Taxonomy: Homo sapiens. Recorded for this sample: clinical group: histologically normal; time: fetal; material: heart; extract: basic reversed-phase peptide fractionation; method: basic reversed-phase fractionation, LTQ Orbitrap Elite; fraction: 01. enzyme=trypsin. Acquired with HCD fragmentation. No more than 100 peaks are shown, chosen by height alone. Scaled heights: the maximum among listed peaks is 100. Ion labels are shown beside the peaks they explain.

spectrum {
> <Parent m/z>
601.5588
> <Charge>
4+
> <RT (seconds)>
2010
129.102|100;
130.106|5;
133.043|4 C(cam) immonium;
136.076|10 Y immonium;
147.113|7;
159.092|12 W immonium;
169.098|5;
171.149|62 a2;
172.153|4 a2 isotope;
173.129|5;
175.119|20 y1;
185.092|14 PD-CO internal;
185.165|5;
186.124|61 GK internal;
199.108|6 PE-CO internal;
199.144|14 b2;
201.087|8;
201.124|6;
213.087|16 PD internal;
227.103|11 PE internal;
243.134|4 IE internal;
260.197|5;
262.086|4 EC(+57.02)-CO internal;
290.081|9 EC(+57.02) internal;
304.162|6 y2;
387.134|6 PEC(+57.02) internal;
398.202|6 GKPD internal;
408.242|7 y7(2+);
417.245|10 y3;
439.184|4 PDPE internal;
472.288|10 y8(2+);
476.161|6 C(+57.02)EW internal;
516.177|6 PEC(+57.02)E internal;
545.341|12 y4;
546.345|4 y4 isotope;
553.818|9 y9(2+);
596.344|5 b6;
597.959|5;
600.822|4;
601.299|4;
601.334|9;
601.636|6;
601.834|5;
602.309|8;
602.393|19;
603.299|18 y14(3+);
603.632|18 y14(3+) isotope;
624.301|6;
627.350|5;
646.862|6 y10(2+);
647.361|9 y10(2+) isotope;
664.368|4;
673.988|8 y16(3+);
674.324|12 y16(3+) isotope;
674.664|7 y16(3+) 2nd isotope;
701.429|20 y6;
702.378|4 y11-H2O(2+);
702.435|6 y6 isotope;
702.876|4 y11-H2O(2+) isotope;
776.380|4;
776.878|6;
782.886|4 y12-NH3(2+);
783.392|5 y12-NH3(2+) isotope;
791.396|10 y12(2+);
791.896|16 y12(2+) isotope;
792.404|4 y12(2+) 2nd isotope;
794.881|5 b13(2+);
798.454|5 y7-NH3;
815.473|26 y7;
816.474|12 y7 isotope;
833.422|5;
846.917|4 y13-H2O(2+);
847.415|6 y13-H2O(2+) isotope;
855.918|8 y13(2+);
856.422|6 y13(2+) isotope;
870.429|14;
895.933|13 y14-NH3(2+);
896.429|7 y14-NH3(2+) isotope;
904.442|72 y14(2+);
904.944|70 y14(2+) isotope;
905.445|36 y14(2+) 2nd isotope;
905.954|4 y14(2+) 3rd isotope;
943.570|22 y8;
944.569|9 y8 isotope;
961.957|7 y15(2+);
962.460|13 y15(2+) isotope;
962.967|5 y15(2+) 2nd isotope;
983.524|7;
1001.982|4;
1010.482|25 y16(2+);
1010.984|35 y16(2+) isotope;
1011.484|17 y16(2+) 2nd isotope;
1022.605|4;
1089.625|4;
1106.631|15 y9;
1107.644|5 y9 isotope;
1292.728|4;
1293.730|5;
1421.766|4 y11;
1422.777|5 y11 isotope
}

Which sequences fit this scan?
VVGKPDPEC(+57.02)EWYKNGVKIER
Match probability: 99%

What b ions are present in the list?
b2, b6 and b13.

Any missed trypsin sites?
Total missed: 2 (after K13 and K17).

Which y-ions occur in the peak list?
y1, y2, y3, y4, y6, y7, y8, y9, y10, y11, y12, y13, y14, y15 and y16.